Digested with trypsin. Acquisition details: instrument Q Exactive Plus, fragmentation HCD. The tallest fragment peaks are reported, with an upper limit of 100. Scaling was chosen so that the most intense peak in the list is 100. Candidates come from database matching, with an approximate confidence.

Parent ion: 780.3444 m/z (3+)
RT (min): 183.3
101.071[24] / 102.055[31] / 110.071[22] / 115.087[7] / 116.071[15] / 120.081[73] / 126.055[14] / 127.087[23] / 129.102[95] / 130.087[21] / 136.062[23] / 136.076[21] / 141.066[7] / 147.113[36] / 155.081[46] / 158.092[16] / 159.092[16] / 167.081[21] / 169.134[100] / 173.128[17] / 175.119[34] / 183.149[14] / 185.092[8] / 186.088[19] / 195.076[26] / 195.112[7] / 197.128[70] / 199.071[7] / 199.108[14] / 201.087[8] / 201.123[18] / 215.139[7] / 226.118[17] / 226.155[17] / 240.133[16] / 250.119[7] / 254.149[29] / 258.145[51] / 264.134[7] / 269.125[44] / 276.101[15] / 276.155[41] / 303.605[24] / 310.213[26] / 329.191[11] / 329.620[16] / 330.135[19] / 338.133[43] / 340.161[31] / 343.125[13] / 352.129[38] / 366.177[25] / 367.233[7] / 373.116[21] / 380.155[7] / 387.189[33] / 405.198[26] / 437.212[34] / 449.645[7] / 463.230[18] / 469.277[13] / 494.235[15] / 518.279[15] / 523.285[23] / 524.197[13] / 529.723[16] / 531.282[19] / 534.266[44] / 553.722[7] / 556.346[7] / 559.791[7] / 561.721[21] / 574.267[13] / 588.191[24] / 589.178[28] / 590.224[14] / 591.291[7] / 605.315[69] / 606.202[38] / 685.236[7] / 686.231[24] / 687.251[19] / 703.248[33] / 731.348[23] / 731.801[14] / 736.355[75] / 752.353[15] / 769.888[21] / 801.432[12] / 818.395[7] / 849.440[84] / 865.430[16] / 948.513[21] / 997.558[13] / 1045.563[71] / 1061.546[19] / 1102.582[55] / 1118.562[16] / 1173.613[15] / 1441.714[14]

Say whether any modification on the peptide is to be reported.
Yes, the peptide bears oxidation on M2, oxidation on M4 and phosphorylation on S5.

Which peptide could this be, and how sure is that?
QM[Oxidation]NM[Oxidation]S[Phospho]PPPGNAGPVIMSIEEK
Assignment confidence: 99%

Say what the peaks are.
[(129.102, "y1-H2O"), (849.440, "y7"), (736.355, "y6"), (1045.563, "y9"), (605.315, "y5"), (1102.582, "y10"), (258.145, "y2-H2O"), (269.125, "int PGN"), (534.266, "int PPPGNA"), (276.155, "y2"), (606.202, "b5-H3PO4"), (147.113, "y1"), (437.212, "int PPGNA"), (387.189, "y3-H2O"), (703.248, "b6-H3PO4"), (340.161, "int PGNA"), (102.055, "E immonium"), (254.149, "int GPV"), (405.198, "y3"), (310.213, "int PVI"), (366.177, "int PPGN"), (101.071, "a1"), (523.285, "y9^2+"), (373.116, "b3-NH3"), (130.087, "y1-NH3"), (948.513, "y8"), (769.888, "y15^2+"), (463.230, "int PPPGN"), (226.118, "int AGP"), (1173.613, "y11"), (494.235, "int PPGNAG"), (518.279, "y4"), (276.101, "b2"), (367.233, "int GPVI")]

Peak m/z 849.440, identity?
m/z 849.440, ion y7, the last 7 residues (IMSIEEK), charge 1+.

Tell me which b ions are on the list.
b2.

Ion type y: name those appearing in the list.
y1, y2, y3, y4, y5, y6, y7, y8, y9, y10, y11 and y15.

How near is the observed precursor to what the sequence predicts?
The calculated m/z comes out at 780.3421, for an error of +3.0 ppm.